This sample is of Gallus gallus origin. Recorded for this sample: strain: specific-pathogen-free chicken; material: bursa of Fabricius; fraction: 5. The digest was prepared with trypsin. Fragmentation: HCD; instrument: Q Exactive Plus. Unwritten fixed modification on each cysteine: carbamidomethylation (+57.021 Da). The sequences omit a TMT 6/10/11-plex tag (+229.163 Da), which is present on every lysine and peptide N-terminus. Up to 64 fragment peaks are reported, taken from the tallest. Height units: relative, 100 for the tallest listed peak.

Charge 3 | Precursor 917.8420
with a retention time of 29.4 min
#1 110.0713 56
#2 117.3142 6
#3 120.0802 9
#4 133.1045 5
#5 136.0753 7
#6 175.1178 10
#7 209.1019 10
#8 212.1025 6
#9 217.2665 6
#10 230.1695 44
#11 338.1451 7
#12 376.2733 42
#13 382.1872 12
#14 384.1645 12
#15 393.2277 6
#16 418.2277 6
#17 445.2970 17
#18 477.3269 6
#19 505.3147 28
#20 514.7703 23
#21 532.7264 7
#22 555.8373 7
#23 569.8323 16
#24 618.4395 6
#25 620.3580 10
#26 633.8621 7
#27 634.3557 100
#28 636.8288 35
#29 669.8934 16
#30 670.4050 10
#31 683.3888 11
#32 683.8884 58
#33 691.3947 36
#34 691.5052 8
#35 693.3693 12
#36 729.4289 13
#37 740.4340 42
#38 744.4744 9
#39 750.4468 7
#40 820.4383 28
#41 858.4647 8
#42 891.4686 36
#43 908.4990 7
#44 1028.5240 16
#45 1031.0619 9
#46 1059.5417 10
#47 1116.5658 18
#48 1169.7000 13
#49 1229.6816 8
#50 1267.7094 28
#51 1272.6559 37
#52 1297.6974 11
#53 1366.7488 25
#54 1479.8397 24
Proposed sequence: KFFQEEVLPFHAEWEK
P(correct): 0.99
Modified residues: only the fixed ones
Calculated monoisotopic mass: 2750.5041 Da
Explained intensity: 73%
Cleavages seen: 10 of 15
Precursor neutral mass: 2750.504 Da
Peak assignments: 634.3557: b6^2, 683.8884: b7^2, 110.0713: imm(H), 230.1695: intact tag, 740.4340: b8^2, 376.2733: y1, 1272.6559: y8, 691.3947: y3, 891.4686: y5, 636.8288: y8^2, 505.3147: y2, 820.4383: y4, 1267.7094: b6, 1366.7488: b7, 1479.8397: b8, 514.7703: y6^2, 1028.5240: y6, 569.8323: b5^2, 693.3693: y9^2, 382.1872: PFH internal, 209.1019: HA internal, 1031.0619: b13^2, 120.0802: imm(F), 338.1451: HAE internal